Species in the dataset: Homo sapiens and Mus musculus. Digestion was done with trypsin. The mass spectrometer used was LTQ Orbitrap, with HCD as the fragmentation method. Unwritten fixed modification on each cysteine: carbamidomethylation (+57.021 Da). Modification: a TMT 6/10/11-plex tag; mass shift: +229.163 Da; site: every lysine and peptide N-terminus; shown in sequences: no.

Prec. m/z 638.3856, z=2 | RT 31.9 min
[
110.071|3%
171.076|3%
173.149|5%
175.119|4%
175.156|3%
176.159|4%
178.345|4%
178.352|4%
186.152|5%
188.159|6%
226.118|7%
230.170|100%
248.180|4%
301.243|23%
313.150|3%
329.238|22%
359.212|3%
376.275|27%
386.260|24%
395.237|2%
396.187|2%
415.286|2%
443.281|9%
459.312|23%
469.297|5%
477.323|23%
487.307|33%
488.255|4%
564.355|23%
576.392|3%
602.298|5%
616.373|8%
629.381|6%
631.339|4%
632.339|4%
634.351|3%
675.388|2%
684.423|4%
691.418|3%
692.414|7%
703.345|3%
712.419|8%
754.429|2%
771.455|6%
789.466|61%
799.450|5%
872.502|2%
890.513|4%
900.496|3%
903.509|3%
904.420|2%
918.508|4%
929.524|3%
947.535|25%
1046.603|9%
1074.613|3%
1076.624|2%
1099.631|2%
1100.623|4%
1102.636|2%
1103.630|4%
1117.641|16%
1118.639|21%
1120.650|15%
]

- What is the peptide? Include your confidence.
  VGTPQSTK
Match confidence: 99%

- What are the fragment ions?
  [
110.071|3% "?"
171.076|3% "?"
173.149|5% "?"
175.119|4% "?"
175.156|3% "?"
176.159|4% "?"
178.345|4% "?"
178.352|4% "?"
186.152|5% "?"
188.159|6% "?"
226.118|7% "int PQ"
230.170|100% "cleaved tag"
248.180|4% "?"
301.243|23% "a1"
313.150|3% "int PQS"
329.238|22% "b1"
359.212|3% "?"
376.275|27% "y1"
386.260|24% "b2"
395.237|2% "y5++"
396.187|2% "?"
415.286|2% "?"
443.281|9% "?"
459.312|23% "a3"
469.297|5% "b3-H2O"
477.323|23% "y2"
487.307|33% "b3"
488.255|4% "?"
564.355|23% "y3"
576.392|3% "?"
602.298|5% "?"
616.373|8% "?"
629.381|6% "p-H2O++"
631.339|4% "?"
632.339|4% "?"
634.351|3% "?"
675.388|2% "y4-NH3"
684.423|4% "a5"
691.418|3% "?"
692.414|7% "y4"
703.345|3% "?"
712.419|8% "b5"
754.429|2% "?"
771.455|6% "y5-H2O"
789.466|61% "y5"
799.450|5% "b6"
872.502|2% "y6-H2O"
890.513|4% "y6"
900.496|3% "b7"
903.509|3% "?"
904.420|2% "?"
918.508|4% "?"
929.524|3% "y7-H2O"
947.535|25% "y7"
1046.603|9% "?"
1074.613|3% "?"
1076.624|2% "?"
1099.631|2% "?"
1100.623|4% "?"
1102.636|2% "?"
1103.630|4% "?"
1117.641|16% "?"
1118.639|21% "?"
1120.650|15% "?"
]